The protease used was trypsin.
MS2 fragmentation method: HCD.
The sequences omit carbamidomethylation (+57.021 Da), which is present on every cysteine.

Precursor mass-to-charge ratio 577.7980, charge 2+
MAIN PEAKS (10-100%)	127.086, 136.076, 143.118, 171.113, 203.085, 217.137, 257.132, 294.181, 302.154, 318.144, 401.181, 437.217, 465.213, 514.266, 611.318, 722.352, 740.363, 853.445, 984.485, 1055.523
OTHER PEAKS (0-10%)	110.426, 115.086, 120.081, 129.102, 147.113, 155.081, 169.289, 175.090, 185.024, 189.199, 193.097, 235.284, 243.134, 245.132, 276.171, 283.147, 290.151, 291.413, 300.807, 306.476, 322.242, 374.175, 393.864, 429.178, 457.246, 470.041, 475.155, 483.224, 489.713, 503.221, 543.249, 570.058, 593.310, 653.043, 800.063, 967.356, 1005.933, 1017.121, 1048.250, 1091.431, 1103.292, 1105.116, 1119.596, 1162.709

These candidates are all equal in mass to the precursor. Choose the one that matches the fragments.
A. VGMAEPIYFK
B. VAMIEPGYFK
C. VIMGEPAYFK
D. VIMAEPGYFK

It is B, VAMIEPGYFK.

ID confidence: secure
Peak labels: F immonium (120.08), int(PG-CO) (127.09), y1-H2O+ (129.10), Y immonium (136.08), a2+ (143.12), y1+ (147.11), int(PG) (155.08), b2+ (171.11), int(AM-CO) (175.09), int(AM) (203.09), int(MI-CO) (217.14), int(IE) (243.13), int(MI) (245.13), y2-H2O+ (276.17), y2+ (294.18), b3+ (302.15), int(PGY) (318.14), int(MIE) (374.18), y3+ (457.25), int(PGYF) (465.21), y4+ (514.27), y5+ (611.32), y6-H2O+ (722.35), y6+ (740.36), y7+ (853.45), y8+ (984.49), y9+ (1055.52)